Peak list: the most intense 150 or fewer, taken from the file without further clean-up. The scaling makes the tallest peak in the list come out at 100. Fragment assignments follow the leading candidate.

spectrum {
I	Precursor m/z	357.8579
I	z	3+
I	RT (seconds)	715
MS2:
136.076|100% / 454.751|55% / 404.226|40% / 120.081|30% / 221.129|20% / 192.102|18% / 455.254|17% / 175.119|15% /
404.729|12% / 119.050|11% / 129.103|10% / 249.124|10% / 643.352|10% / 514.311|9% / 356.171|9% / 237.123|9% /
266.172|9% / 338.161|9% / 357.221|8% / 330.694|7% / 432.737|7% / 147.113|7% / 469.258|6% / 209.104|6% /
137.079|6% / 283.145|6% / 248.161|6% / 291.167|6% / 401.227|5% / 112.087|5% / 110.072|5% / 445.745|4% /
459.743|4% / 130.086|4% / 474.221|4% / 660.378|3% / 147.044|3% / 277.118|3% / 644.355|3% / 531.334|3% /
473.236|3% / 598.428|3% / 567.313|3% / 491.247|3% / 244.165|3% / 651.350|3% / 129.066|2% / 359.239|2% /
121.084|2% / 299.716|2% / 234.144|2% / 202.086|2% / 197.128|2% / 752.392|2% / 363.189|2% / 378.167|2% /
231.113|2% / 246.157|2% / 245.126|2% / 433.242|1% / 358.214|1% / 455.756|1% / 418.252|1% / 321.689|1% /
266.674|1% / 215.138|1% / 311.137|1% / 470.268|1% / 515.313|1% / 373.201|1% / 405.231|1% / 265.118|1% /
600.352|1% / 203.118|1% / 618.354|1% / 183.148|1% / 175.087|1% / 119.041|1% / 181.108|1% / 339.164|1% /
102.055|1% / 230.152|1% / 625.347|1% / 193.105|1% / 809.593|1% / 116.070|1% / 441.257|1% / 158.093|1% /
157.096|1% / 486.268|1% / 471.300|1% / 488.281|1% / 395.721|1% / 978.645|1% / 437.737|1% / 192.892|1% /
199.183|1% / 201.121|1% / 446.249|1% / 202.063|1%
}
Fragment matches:
| m/z | ion |
|---|---|
| 175.119 | y1 +R |
| 418.252 | y3 +SR |
| 531.334 | y4 +L |
| 266.172 | y4++ |
| 660.378 | y5 +E |
| 330.694 | y5++ |
| 404.226 | y6++ +F |
| 454.751 | y7++ +T |
| 265.118 | b2 +YT |
| 158.093 | y1-NH3 |
| 401.227 | y3-NH3 |
| 514.311 | y4-NH3 |
| 643.352 | y5-NH3 |
| 321.689 | y5-H2O++ |
| 445.745 | y7-H2O++ |
| 237.123 | a2 |
| 201.121 | internal LS |
| 221.129 | internal TF-CO |
| 231.113 | internal TF-H2O |
| 249.124 | internal TF |
| 277.118 | internal FE |
| 378.167 | internal TFE |
| 486.268 | internal ELSR |
| 491.247 | internal TFEL |
| 102.055 | imm(E) |
| 112.087 | imm(R-NH3) |
| 120.081 | imm(F) |
| 136.076 | imm(Y) |
| 121.084 | imm(F) iso1 |
| 137.079 | imm(Y) iso1 |
| 266.674 | y4++ iso1 |
| 404.729 | y6++ iso1 |
| 405.231 | y6++ iso2 |
| 446.249 | y7-H2O++ iso1 |
| 455.254 | y7++ iso1 |
| 455.756 | y7++ iso2 |
| 515.313 | y4-NH3 iso1 |
| 644.355 | y5-NH3 iso1 |
First choice: YTFELSRR [very high]
Monoisotopic mass: 1070.5509 Da
Protein match: Vitamin D-binding protein (GC, P02774)
Residues: 346-353
Neutral mass: 1070.552 Da
Residues whose order the peaks leave open: S6-R7

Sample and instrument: The analysed material came from Homo sapiens. Recorded for this sample: material: serum. Enzymatic digestion was performed using trypsin. The data were collected using HCD fragmentation.